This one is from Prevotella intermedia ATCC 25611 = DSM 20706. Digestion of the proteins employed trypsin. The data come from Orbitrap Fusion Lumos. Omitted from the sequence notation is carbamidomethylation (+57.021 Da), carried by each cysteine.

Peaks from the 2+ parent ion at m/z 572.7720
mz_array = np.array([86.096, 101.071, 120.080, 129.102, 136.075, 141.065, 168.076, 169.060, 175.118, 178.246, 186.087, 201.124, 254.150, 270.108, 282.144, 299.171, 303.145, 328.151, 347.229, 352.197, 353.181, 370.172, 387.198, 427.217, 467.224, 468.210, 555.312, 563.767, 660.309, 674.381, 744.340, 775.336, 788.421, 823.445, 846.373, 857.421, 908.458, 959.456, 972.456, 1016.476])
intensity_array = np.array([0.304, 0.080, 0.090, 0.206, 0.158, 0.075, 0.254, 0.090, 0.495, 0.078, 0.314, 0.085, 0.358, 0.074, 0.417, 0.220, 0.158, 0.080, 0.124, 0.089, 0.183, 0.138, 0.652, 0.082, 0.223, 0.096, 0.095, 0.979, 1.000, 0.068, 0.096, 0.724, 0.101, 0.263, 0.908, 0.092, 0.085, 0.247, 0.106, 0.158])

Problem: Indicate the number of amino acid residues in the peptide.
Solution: The peptide has 10 residues.

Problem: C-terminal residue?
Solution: Arginine (R)

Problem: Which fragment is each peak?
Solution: y1 +R = 175.118 | y3 +PD = 387.198 | y5 +SW = 660.309 | y6 +D = 775.336 | y7 +A = 846.373 | y8 +I = 959.456 | y9 +G = 1016.476 | b2 +QG = 186.087 | b3 +I = 299.171 | y3-NH3 = 370.172 | b2-H2O = 168.076 | b2-NH3 = 169.060 | b3-NH3 = 282.144 | b4-H2O = 352.197 | b4-NH3 = 353.181 | b5-H2O = 467.224 | b5-NH3 = 468.210 | a1 = 101.071 | precursor-H2O^2 = 563.767 | immonium L/I = 86.096

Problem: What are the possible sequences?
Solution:
- QGIADSWPDR [confident]

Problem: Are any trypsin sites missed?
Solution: Count: 0.

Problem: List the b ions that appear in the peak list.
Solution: b2 and b3.

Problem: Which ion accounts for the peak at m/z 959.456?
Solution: The annotation at m/z 959.456 is y8, which stands for the last 8 residues (IADSWPDR), charge 1+.

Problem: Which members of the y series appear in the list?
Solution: y1, y3, y5, y6, y7, y8 and y9.